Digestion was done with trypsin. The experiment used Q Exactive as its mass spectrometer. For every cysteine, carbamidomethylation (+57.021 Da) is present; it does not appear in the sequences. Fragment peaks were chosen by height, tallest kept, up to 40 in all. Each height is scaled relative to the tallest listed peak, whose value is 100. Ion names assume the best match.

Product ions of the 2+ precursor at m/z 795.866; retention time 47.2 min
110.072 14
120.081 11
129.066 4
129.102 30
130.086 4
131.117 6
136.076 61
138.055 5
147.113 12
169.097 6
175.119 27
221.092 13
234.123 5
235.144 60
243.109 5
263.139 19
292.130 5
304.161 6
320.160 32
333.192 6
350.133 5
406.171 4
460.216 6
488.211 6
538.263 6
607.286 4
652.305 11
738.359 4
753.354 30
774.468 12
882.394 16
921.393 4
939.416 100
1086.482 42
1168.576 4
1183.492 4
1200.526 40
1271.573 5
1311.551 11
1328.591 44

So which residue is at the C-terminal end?
The residue is arginine (R).

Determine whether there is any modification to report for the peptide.
No reportable modification.

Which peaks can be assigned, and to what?
175.119 -> y1 | 304.161 -> y2 | 538.263 -> y4 | 753.354 -> y6 | 882.394 -> y7 | 1086.482 -> y9 | 1200.526 -> y10 | 1271.573 -> y11 | 1328.591 -> y12 | 263.139 -> b2 | 320.160 -> b3 | 652.305 -> b6 | 939.416 -> b9 | 1183.492 -> y10-NH3 | 1311.551 -> y12-NH3 | 488.211 -> b5-NH3 | 235.144 -> a2 | 129.066 -> int(GA) | 221.092 -> int(YG) | 243.109 -> int(GAN) | 292.130 -> int(YGA) | 406.171 -> int(YGAN) | 120.081 -> imm(F) | 136.076 -> imm(Y)

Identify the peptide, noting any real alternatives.
VYGANFGETNAYER
Confidence in the match: high, 99%
Could also be: none in contention

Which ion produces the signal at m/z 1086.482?
At m/z 1086.482 the ion is y9, which denotes the last 9 residues (FGETNAYER), charge 1+.

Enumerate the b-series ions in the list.
b2, b3, b6 and b9.

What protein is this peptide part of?
Pyruvate dehydrogenase phosphatase regulatory subunit, mitochondrial (DPMN_179760, A0A9D4EHQ1), residues 497 to 510.